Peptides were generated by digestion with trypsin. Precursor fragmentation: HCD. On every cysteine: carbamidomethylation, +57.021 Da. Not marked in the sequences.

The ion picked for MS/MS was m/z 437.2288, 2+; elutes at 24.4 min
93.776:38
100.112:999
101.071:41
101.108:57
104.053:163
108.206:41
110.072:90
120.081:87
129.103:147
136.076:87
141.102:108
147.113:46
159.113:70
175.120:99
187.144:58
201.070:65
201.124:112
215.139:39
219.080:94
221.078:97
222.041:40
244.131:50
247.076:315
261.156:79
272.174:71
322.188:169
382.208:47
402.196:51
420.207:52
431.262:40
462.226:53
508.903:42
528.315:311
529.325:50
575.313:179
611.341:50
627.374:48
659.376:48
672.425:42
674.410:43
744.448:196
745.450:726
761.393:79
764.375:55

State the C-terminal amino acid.
K = lysine.

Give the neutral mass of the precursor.
Applying (m/z − 1.00728) × 2 yields 872.443 Da.

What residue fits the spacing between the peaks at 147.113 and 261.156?
The match is asparagine (N): gap 114.043, residue mass 114.043.

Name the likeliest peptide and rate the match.
MDVPGLNK (prob. 99%)

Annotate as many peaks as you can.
[(147.113, "y1"), (261.156, "y2"), (431.262, "y4"), (528.315, "y5"), (247.076, "b2"), (129.103, "y1-H2O"), (244.131, "y2-NH3"), (219.080, "a2"), (382.208, "int(PGLN)"), (101.108, "immonium K"), (104.053, "immonium M")]

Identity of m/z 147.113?
The signal at m/z 147.113 corresponds to y1, namely the last residue (K), charge 1+.

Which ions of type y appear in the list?
y1, y2, y4 and y5.